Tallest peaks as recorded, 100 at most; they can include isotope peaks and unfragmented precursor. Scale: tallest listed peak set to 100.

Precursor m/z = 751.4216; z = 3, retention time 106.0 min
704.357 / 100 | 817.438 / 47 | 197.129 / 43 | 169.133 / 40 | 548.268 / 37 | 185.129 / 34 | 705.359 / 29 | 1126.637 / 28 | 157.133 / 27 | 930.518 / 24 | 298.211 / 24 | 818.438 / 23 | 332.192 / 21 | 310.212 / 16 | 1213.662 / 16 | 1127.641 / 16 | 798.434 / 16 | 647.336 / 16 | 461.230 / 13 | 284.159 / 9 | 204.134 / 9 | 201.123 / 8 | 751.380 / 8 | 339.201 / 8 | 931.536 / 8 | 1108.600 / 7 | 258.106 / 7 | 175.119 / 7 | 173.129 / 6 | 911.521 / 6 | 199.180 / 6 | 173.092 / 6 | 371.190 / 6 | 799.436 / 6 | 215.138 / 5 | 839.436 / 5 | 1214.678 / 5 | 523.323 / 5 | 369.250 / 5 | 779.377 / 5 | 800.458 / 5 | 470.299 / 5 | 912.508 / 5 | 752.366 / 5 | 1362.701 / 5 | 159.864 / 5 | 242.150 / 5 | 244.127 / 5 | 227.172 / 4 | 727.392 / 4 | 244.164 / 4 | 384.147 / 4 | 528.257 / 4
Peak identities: 204.134 [y2]; 332.192 [y4]; 461.230 [y5]; 548.268 [y6]; 647.336 [y7]; 704.357 [y8]; 817.438 [y9]; 930.518 [y10]; 1213.662 [y13]; 185.129 [b2]; 298.211 [b3]; 369.250 [b4]; 470.299 [b5]; 798.434 [b8]; 911.521 [b9]; 912.508 [y10-H2O]; 523.323 [b6-H2O]; 1108.600 [b11-H2O]; 157.133 [a2]; 1126.637 [parent++]; 169.133 [internal PV-CO]; 173.092 [internal AT]; 197.129 [internal PV]; 199.180 [internal IL-CO]; 227.172 [internal IL]; 242.150 [internal LQ]; 244.127 [internal ATA]; 258.106 [internal QE]; 284.159 [internal SPV]; 310.212 [internal PVI]; 371.190 [internal QEL]; 705.359 [y8 M+1]; 799.436 [b8 M+1]; 818.438 [y9 M+1]; 931.536 [y10 M+1]; 1214.678 [y13 M+1]
Suggested sequence: AILATAQELQSPVILGVSEGAGK
P(correct): 99%
Mods: none
Formula: C99H170N26O33
Calculated mass: 2251.2424 Da
Precursor mass error: +0.3 ppm
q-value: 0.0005
Order not shown by the fragments: A1-I2, A6-E8, S11-V13, G20-A21, G22-K23

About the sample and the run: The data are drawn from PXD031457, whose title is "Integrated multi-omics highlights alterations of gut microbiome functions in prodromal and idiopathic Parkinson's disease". Conditions of this sample: organism: human gut metagenome; material: feces. Proteolysis was carried out with trypsin. These spectra were measured on Q Exactive HF.